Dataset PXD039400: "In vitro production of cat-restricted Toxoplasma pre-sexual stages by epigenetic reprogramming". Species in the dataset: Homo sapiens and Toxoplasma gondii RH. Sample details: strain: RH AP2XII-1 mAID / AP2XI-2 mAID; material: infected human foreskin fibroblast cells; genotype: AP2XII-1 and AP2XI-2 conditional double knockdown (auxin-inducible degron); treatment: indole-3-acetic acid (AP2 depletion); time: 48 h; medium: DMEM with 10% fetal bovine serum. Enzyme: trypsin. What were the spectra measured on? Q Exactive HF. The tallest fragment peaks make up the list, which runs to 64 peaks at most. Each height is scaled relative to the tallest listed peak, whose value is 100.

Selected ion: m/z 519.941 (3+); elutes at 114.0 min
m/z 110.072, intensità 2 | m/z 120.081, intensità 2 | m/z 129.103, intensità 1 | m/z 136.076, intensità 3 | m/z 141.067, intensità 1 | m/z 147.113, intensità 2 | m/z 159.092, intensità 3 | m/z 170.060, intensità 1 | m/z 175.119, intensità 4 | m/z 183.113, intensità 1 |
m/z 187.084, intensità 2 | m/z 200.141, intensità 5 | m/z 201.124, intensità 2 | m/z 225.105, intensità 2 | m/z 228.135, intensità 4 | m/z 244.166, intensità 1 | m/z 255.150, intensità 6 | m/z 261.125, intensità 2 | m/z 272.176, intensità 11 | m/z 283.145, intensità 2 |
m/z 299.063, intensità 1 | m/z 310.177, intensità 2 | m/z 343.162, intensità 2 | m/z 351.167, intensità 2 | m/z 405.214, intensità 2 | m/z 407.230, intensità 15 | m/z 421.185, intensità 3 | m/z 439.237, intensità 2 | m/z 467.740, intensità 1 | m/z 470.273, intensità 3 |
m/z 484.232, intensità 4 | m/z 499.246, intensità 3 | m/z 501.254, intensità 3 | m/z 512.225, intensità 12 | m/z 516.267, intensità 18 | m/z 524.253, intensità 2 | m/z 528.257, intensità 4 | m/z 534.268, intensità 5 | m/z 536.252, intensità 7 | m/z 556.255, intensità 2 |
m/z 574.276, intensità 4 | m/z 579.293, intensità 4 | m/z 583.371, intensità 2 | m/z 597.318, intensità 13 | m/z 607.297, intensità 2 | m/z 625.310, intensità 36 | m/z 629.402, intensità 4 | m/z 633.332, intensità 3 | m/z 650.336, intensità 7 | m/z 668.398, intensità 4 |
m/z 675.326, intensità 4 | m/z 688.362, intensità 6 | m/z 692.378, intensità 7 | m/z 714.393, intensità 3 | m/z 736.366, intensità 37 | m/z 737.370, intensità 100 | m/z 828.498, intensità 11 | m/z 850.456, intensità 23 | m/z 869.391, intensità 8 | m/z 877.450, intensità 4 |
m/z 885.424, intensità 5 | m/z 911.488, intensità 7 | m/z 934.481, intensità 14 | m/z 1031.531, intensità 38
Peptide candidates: {"ADLNLPGYGHIPYK": "99%"}
Modifications: none
Calculated mass: 1556.7987 Da
Share of listed intensity explained: 31%
Protein match: CHCH domain-containing protein (BN1205_032990, B9PT44)
Protein positions: 143-156
Taxon: Toxoplasma gondii
Neutral mass: 1556.801 Da
Order taken from the database: A1-L5, G9-I11
Annotation:
imm H 110.072
y1-H2O 129.103
imm Y 136.076
y1 147.113
y2 310.177
internal-DLN 343.162
y3 407.230
y7^2+ 439.237
y8^2+ 467.740
internal-PGYGH 512.225
y9^2+ 516.267
internal-PGYGHI 625.310
y6 714.393
y7 877.450
y8 934.481
y9 1031.531